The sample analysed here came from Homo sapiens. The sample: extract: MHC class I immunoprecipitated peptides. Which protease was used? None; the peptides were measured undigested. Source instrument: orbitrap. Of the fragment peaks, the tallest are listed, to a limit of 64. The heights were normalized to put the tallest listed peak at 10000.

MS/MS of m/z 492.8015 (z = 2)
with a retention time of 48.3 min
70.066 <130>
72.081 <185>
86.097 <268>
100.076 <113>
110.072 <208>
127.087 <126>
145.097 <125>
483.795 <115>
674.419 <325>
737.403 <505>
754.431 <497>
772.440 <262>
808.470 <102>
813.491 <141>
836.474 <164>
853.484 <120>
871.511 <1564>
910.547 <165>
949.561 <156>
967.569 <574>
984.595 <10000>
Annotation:
- y6, 674.419
- b7, 754.431
- b8 +V, 853.484
- y7-NH3, 813.491
- y8-NH3, 910.547
- b7-NH3, 737.403
- b8-NH3, 836.474
- a2, 127.087
- precursor-H2O^2, 483.795
- precursor, 984.595
- imm P, 70.066
- imm V, 72.081
- imm L/I, 86.097
Peptide: GPRSSLRVL [90%]
Formula: C42H77N15O12
Calculated monoisotopic mass: 983.5876 Da
Matched intensity: 80%
Cleavages seen: 3 of 8
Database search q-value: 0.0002
From protein: Splicing factor 3B subunit 3 (SF3B3, Q15393)
Residues: 430-438
Taxon: Homo sapiens
Measured neutral mass: 983.588 Da
Residues the ladder does not order: G1-R3, S4-R7